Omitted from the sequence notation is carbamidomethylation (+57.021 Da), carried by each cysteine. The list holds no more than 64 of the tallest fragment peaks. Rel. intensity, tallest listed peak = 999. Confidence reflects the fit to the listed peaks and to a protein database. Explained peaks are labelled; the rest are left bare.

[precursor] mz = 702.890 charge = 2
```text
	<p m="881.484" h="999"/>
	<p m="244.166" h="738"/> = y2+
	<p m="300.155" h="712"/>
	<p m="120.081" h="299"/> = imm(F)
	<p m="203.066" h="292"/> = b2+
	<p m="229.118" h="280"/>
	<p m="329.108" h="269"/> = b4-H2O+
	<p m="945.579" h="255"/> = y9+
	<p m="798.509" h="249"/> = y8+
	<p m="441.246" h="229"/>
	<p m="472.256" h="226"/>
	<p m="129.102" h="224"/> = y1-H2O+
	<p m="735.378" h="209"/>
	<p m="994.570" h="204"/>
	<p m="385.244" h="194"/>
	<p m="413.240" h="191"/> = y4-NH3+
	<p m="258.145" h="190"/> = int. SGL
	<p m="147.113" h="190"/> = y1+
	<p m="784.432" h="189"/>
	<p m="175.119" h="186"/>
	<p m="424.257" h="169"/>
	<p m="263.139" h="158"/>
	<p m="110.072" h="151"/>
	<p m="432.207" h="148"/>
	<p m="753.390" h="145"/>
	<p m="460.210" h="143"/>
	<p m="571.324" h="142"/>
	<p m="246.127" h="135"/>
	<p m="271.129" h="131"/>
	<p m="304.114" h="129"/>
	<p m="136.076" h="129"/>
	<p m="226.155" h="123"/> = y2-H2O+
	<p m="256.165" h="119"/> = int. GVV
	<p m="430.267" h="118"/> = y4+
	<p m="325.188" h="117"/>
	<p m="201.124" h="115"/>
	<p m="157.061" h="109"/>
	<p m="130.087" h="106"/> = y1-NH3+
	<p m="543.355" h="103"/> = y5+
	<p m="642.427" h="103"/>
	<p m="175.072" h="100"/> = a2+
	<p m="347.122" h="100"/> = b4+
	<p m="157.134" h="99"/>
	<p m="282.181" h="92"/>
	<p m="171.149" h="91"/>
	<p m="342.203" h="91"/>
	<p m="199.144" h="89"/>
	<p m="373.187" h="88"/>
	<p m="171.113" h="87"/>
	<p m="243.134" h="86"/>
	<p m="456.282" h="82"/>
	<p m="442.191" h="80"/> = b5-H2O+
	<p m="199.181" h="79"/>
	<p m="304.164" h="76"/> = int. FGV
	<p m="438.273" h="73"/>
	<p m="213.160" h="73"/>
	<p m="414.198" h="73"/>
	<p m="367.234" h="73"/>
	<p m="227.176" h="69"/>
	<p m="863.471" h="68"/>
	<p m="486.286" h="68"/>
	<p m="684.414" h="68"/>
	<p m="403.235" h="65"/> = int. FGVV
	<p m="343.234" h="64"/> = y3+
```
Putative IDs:
  SDSGLFGVVLSVPK (0.99)
Elemental formula: C64H105N15O20
Monoisotopic mass: 1403.7660 Da
Matched intensity: 36%
Precursor neutral mass: 1403.765 Da
Specificity: one end was not made by the enzyme

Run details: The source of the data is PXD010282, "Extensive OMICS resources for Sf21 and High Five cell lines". The study's record names Spodoptera frugiperda and Trichoplusia ni. Protease: trypsin. Fragments with a clear isotope pattern were recalculated as singly charged ions.